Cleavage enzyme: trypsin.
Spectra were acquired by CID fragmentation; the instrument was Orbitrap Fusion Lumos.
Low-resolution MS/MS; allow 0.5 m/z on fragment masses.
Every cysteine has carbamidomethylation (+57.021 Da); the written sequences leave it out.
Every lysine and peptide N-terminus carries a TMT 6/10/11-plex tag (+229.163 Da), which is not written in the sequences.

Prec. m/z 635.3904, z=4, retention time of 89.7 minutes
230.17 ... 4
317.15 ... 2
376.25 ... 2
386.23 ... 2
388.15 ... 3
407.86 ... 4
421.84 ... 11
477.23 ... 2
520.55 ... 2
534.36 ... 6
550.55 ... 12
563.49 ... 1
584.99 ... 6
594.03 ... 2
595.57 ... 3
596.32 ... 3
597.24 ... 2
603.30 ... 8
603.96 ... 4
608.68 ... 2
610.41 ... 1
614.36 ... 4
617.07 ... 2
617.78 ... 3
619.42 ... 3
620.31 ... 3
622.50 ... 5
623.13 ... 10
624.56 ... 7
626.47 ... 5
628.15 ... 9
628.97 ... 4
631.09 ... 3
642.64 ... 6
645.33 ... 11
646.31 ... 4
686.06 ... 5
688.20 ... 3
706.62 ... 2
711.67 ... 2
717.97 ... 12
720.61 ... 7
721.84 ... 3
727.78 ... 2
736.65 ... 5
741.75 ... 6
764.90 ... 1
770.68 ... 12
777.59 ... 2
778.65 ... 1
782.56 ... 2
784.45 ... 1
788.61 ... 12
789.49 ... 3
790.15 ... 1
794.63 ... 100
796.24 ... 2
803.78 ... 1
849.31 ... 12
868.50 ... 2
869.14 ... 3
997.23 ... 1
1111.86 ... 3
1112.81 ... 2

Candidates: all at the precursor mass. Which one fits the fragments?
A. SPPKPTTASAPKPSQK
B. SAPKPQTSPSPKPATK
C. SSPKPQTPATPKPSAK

Best fit: B
Matching the b and y ions to the spectrum gives 11 for A, 21 for B and 10 for C.

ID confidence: 99%
Fragment ions: b2 388.15, b4^2 421.84, y6^2 550.55, b8^2 or y4-17 628.15, y8^2 642.64, y4 645.33, y4+i 646.31, y9^2 686.06, y14^3 717.97, b10^2 720.61, y10^2 736.65, y12^2 849.31, y15^2 1111.86